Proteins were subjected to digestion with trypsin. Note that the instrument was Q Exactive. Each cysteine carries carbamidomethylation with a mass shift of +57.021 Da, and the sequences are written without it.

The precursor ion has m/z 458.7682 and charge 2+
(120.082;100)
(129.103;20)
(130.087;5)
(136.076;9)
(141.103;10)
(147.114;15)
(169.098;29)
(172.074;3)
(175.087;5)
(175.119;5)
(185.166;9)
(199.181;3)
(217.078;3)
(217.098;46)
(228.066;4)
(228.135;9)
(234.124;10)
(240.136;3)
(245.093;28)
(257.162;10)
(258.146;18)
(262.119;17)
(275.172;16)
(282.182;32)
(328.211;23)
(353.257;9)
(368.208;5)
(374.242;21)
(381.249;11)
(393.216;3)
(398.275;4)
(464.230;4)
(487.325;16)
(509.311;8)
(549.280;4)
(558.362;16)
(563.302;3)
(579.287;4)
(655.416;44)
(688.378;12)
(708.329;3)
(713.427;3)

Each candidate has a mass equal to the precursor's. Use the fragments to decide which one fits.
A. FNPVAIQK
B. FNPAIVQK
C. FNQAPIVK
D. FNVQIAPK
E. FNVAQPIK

Option B.

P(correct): 0.99
Identified fragments:
  120.082 immonium F
  129.103 y_1-H2O
  130.087 y_1-NH3
  141.103 PA-CO internal
  147.114 y_1
  169.098 PA internal
  228.135 VQ internal
  234.124 a_2
  245.093 b_2-NH3
  257.162 y_2-H2O
  258.146 y_2-NH3
  262.119 b_2
  275.172 y_2
  282.182 PAI internal
  328.211 y_6^2
  374.242 y_3
  381.249 PAIV internal
  487.325 y_4
  509.311 PAIVQ internal
  558.362 y_5
  655.416 y_6